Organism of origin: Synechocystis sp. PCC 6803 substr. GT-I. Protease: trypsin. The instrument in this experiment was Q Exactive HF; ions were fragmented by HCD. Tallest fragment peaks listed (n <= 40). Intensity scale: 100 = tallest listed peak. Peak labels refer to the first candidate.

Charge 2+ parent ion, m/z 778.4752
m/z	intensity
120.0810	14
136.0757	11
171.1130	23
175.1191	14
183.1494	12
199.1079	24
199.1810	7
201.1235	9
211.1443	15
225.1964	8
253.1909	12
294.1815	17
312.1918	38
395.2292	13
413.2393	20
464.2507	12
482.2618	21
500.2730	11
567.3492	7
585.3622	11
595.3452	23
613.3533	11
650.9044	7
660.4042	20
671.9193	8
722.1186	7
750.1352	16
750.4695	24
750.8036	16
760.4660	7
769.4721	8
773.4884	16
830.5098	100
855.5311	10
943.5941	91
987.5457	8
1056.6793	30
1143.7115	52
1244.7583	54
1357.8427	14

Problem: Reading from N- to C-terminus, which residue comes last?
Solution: Residue: arginine (R).

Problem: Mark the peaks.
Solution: 171.1130: a(2); 175.1191: y(1); 183.1494: int. PL-CO; 199.1079: b(2); 201.1235: int. SI; 211.1443: int. PL; 294.1815: b(3)-H2O; 312.1918: b(3); 395.2292: b(4)-H2O; 413.2393: b(4); 482.2618: b(5)-H2O; 500.2730: b(5); 585.3622: a(6); 595.3452: b(6)-H2O; 613.3533: b(6); 660.4042: y(6); 769.4721: precursor-H2O++; 773.4884: y(7); 830.5098: y(8); 943.5941: y(9); 1056.6793: y(10); 1143.7115: y(11); 1244.7583: y(12); 1357.8427: y(13)

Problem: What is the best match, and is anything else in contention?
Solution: {"TPLTSIIGLSATLLR": 0.99}

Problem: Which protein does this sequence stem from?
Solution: Circadian input-output histidine kinase CikA (cikA, P74111), residues 392 to 406.

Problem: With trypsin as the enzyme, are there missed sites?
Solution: No.

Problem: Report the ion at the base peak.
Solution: Ion y(8) is the peak at m/z 830.5098: the last 8 residues (GLSATLLR), charge 1+.

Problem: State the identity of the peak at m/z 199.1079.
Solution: You are looking at b(2) at m/z 199.1079, which corresponds to the first 2 residues (TP), charge 1+.